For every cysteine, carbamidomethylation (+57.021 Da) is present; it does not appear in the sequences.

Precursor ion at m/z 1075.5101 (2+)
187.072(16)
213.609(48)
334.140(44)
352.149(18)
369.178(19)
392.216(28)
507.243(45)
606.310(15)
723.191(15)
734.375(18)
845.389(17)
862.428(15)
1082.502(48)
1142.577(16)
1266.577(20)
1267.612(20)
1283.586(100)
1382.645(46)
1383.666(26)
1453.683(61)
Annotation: 392.216: y4, 507.243: y5 +D, 606.310: y6 +V, 734.375: y7 +Q, 862.428: y8 +Q, 1082.502: y10 +GY, 1283.586: y12 +SN, 1382.645: y13 +V, 1453.683: y14 +A, 187.072: b2 +GE, 334.140: b3 +F, 845.389: y8-NH3, 1266.577: y12-NH3
Candidate: GEFYSIAVSNGYQQVDSGTK, probability 99%
Modifications: none
Molecular formula: C94H140N24O34
Calculated mass: 2148.9964 Da
Error: +4.3 ppm
Bond coverage: 11 of 19
Residues whose order the peaks leave open: G1-E2, Y4-I6, S9-N10, G11-Y12, S17-K20

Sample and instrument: The sample under study is from Hyphomicrobium sp. MC8b. Experimental condition: strain: MC8b; material: cells; medium: mineral minimal medium; time: exponential phase; genome: PRJEB40967. Proteolysis: trypsin. Instrument of acquisition: Q Exactive HF.